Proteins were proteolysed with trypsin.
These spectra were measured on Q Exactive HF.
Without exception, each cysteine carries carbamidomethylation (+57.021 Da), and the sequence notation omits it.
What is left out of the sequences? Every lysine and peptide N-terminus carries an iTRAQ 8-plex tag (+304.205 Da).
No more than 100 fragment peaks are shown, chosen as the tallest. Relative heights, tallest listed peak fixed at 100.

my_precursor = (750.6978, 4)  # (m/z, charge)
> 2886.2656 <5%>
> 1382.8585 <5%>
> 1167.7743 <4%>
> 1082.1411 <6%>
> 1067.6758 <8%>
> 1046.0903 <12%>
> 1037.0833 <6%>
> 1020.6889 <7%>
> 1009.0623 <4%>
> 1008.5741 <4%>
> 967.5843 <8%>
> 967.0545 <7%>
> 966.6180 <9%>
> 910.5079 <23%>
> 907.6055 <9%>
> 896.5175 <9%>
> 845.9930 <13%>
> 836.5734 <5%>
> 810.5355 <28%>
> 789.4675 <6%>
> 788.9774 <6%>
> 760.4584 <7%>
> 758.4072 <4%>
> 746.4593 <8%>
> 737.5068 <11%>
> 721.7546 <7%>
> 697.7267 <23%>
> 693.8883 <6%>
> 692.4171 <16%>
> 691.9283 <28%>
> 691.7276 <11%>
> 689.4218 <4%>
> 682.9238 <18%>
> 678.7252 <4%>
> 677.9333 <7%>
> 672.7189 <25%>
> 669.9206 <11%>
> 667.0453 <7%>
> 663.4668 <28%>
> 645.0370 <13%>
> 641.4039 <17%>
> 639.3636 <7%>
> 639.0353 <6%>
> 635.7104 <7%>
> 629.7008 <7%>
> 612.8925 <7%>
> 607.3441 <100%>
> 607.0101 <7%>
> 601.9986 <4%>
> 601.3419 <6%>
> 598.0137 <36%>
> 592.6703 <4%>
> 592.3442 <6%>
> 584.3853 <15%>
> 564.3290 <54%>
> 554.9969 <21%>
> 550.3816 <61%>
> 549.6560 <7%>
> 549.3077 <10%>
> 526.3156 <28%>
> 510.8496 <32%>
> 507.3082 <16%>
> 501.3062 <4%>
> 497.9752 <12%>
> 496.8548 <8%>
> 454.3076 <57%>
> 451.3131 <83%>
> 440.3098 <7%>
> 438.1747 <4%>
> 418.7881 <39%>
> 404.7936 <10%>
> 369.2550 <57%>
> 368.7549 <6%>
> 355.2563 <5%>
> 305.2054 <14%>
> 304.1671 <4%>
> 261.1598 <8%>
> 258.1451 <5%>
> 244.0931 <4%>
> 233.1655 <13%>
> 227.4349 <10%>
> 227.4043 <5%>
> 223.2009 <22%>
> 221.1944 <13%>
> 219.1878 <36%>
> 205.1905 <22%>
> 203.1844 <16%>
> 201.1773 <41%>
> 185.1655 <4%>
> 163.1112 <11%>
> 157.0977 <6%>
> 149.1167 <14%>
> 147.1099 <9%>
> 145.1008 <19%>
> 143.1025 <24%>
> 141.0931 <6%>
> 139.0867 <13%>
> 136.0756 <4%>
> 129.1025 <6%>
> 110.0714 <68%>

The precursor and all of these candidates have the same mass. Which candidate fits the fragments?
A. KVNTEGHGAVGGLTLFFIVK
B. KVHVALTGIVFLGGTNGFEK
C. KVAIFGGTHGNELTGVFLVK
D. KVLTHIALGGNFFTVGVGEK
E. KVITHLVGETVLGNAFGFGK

C

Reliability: near certain
Explained peaks:
110.0714 → imm H
129.1025 → internal-GV-CO
157.0977 → internal-GV
233.1655 → internal-IF-CO
244.0931 → internal-NE
258.1451 → internal-TGV
261.1598 → internal-IF
369.2550 → b1++
418.7881 → b2++
451.3131 → y1
454.3076 → b3++
507.3082 → b9+++
510.8496 → b4++
526.3156 → b10+++
550.3816 → y2
564.3290 → b11+++
584.3853 → b5++
592.6703 → y14+++
607.3441 → b12+++
612.8925 → b6++
641.4039 → b7++
645.0370 → b13+++
663.4668 → y3
678.7252 → b14+++
682.9238 → b8-H2O++
691.9283 → b8++
697.7267 → b15+++
737.5068 → b1
760.4584 → b9++
788.9774 → b10++
810.5355 → y4
836.5734 → b2
845.9930 → b11++
907.6055 → b3
910.5079 → b12++
966.6180 → y6
967.0545 → b13++
1008.5741 → b14-H2O++
1009.0623 → b14-NH3++
1020.6889 → b4
1037.0833 → b15-H2O++
1046.0903 → b15++
1067.6758 → y7
1167.7743 → b5
1382.8585 → b8